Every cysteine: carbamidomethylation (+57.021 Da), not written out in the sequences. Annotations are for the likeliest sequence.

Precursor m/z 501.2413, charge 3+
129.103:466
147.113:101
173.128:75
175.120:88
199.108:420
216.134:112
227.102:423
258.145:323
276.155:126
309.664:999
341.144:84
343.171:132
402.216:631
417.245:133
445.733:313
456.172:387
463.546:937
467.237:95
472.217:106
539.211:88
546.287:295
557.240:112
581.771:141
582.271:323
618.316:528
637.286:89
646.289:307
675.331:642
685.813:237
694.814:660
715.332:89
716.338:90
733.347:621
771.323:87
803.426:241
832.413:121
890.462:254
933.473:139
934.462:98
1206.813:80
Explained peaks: y1 (147.113), y2 (276.155), y5 (618.316), y5^2 (309.664), y6 (733.347), y7 (832.413), y8 (933.473), y8^2 (467.237), y10^2 (581.771), y11^2 (646.289), y12^2 (694.814), y12^3 (463.546), y1-H2O (129.103), y2-H2O (258.145), y6-H2O (715.332), y11-H2O^2 (637.286), y12-H2O^2 (685.813), PE-CO internal (199.108), PE internal (227.102), PEN internal (341.144), GRE internal (343.171), PEND internal (456.172), GREE internal (472.217)
Match: IPENDTVDGREEK - 99%
PTMs: none; Chemical formula: C61H100N18O26; Theoretical neutral mass: 1500.7056 Da; Mass error: -2.4 ppm; Bonds covered: 9 of 12; Organism: Homo sapiens; Residues whose order the peaks leave open: N4-D5, G9-E11

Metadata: Source species: Homo sapiens. Method used for fragmentation: HCD.